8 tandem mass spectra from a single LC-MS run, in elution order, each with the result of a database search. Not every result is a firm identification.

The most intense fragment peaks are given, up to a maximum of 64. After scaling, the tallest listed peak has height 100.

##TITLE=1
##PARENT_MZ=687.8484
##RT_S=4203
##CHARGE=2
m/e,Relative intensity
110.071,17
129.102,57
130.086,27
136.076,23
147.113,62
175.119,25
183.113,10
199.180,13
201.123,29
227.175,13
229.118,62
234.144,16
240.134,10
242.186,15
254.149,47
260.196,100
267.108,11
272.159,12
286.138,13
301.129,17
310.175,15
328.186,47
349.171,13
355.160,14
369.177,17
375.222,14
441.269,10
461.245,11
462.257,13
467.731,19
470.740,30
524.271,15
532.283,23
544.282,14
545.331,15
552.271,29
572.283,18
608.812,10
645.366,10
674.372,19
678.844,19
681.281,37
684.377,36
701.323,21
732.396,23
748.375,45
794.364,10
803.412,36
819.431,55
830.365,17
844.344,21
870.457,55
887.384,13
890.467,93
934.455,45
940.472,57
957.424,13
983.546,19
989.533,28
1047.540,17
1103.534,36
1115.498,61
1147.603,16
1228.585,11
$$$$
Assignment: not identified
Precursor neutral mass: 1373.682 Da

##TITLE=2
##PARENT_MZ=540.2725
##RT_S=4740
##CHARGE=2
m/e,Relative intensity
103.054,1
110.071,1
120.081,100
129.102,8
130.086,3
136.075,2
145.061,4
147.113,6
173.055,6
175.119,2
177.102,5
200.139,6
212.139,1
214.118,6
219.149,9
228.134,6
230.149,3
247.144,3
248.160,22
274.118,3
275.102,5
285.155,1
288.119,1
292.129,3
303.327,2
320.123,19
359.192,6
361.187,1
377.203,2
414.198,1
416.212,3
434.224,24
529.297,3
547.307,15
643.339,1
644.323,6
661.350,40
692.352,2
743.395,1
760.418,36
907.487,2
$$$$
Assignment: unknown
Precursor neutral mass: 1078.530 Da

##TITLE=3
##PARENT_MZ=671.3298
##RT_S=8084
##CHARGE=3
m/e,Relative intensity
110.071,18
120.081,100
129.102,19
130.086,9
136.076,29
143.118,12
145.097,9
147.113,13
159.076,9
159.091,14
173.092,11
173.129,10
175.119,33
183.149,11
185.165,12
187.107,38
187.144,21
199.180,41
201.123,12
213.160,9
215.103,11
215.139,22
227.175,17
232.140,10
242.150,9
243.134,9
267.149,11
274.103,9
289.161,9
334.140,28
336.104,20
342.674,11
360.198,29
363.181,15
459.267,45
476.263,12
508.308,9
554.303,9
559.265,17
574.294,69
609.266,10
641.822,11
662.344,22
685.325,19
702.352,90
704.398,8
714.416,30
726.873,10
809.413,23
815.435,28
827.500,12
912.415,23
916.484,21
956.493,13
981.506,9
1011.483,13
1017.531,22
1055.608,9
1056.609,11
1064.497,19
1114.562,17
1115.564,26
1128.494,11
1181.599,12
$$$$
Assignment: ADFFQN[Deamidated]GTITTLQDVANR
Est. probability: 90%
Could also be: none found
Bond coverage: 11 of 17 | Precursor neutral mass: 2010.968 Da
Fragment assignments:
120.081,immonium F
159.076,a2+
175.119,y1+
187.107,internal-DV-CO
187.144,internal-TI-CO
215.103,internal-DV
215.139,internal-TI
242.150,internal-LQ
274.103,internal-N[Deamidated]GT
289.161,y2+
334.140,b3+
342.674,y6-H2O++
360.198,y3+
459.267,y4+
574.294,y5+
609.266,b5+
685.325,y6-NH3+
702.352,y6+
815.435,y7+
916.484,y8+
1017.531,y9+

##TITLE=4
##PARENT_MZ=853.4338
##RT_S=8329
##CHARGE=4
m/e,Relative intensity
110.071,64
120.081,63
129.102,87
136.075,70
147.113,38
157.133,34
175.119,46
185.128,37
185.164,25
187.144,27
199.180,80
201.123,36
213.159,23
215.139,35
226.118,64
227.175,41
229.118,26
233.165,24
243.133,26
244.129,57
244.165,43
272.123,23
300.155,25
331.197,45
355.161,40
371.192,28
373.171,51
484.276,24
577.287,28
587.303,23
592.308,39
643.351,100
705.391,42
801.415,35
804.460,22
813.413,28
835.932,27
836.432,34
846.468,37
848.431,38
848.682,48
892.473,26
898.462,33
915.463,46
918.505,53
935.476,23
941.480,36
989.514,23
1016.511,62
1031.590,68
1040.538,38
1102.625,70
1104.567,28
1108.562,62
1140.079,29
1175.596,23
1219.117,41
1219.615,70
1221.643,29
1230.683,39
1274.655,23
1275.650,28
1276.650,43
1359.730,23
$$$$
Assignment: DKETIEAALSAAETGHLVFGTLHTNSAPGTVNR picked at isotope +3
Est. probability: 99%
Could also be: none found
Bond coverage: 17 of 32 | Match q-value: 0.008 | Precursor neutral mass: 3409.706 Da (M+3 peak)
Fragment assignments:
110.071,immonium H
120.081,immonium F
175.119,y1+
226.118,b2-H2O+
244.129,b2+
272.123,internal-EAA
355.161,b3-H2O+
373.171,b3+
577.287,y11++
587.303,b5+
643.351,y6+
801.415,y8+
835.932,y16++
836.432,y16++ M+1
848.431,prec-NH3++++
848.682,prec-NH3++++ M+1
892.473,y17++
915.463,y9+
989.514,y19++
1016.511,y10+
1104.567,y21++
1140.079,y22++
1175.596,y23++
1219.117,y24++
1219.615,y24++ M+1
1275.650,y25++

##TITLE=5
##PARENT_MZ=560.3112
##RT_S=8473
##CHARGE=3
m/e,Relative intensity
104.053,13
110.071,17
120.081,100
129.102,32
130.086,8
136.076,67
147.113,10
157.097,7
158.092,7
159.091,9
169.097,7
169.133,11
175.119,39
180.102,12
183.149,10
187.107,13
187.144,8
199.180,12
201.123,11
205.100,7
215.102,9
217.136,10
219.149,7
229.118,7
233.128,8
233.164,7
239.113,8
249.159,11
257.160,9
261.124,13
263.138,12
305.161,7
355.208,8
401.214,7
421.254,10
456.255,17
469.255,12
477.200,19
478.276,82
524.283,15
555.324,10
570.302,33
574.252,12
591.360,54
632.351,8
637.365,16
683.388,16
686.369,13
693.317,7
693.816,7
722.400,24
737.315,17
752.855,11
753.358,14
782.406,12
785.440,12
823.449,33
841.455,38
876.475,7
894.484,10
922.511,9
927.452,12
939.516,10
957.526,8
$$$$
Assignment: IGGDRLDEAIISYVR picked at isotope +2
Est. probability: 70%
Could also be: none found
Precursor neutral mass: 1677.912 Da (M+2 peak)
Fragment assignments:
136.076,immonium Y
158.092,y1-NH3+
175.119,y1+
257.160,y2-NH3+
524.283,y4+
637.365,y5+
782.406,y14++
927.452,b9+

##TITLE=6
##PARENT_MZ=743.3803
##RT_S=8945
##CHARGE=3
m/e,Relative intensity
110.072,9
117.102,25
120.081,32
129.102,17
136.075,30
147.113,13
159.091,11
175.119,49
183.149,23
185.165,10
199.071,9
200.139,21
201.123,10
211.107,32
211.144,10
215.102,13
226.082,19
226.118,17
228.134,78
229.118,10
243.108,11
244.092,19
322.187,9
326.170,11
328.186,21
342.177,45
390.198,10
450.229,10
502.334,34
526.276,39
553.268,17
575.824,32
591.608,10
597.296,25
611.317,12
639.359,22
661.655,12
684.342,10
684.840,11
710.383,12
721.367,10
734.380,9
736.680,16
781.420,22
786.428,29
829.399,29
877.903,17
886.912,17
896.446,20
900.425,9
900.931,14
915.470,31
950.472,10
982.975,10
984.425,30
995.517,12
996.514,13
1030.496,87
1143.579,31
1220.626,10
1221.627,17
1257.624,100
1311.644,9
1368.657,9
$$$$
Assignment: VDLVIEGIHC[Carbamidomethyl]AAC[Carbamidomethyl]VWLNEK picked at isotope +2
Est. probability: 25%
Could also be: none found
Precursor neutral mass: 2227.119 Da (M+2 peak)
Fragment assignments:
110.072,immonium H
129.102,y1-H2O+
147.113,y1+
159.091,immonium W
215.102,b2+
328.186,b3+
390.198,y3+
900.425,y15++
900.931,y15++ M+1

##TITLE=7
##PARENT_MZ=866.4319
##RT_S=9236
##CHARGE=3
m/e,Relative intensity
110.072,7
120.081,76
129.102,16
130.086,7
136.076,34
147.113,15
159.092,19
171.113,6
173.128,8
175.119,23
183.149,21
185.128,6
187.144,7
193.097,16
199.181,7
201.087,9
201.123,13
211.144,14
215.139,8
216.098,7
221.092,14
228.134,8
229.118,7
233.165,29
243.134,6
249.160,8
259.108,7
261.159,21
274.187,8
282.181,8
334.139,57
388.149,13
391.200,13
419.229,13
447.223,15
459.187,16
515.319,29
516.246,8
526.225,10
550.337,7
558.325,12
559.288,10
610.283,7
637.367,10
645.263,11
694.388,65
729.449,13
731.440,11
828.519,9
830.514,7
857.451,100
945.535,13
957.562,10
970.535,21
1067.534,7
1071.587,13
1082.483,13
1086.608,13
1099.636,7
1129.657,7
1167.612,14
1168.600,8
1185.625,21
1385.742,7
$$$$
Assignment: no peptide assigned
Precursor neutral mass: 2596.274 Da

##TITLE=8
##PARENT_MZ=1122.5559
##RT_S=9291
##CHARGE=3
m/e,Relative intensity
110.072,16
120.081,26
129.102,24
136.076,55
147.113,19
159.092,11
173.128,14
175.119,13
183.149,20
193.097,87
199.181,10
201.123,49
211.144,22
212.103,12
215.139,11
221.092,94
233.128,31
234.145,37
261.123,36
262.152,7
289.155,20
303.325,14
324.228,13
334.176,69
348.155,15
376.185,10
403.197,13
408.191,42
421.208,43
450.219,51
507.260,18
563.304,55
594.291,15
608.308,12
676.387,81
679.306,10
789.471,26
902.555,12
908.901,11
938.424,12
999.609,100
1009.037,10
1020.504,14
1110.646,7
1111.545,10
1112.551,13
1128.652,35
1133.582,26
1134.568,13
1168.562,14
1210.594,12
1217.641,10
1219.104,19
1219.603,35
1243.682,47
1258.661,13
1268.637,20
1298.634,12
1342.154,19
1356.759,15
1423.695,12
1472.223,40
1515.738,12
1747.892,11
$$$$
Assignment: GYLSPYFVTNTDKMTC[Carbamidomethyl]EIDEP[Oxidation]LILLTDAK picked at isotope +2
Est. probability: 99%
Could also be: none found
Bond coverage: 14 of 28 | Precursor neutral mass: 3364.646 Da (M+2 peak)
Fragment assignments:
120.081,immonium F
129.102,y1-H2O+
136.076,immonium Y
147.113,y1+
193.097,a2+
201.123,y2-NH3+
215.139,internal-LT
221.092,b2+
233.128,internal-PY-CO
261.123,internal-PY
334.176,b3+
348.155,internal-SPY
403.197,b4-H2O+
408.191,internal-PYF
421.208,b4+
507.260,internal-PYFV
608.308,internal-PYFVT
999.609,y9+
1110.646,y10-H2O+
1111.545,y19++
1128.652,y10+
1168.562,y20++
1219.104,y21++
1219.603,y21++ M+1
1243.682,y11+
1268.637,y22++
1342.154,y23++
1356.759,y12+
1423.695,y24++
1472.223,y25++
1515.738,y26++

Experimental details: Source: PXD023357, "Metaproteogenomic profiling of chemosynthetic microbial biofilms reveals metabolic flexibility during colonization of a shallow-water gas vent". Conditions of this sample: organism: microbial mat metagenome (Epsilon- and Gammaproteobacteria); material: filamentous microbial biofilm; setting: shallow-water marine gas vent, about 3 m depth; extract: total protein, Laemmli buffer and urea, in-gel trypsin digest; method: label-free nanoLC-MS/MS, C18, Q Exactive HF, data-dependent acquisition. The sample was digested using trypsin.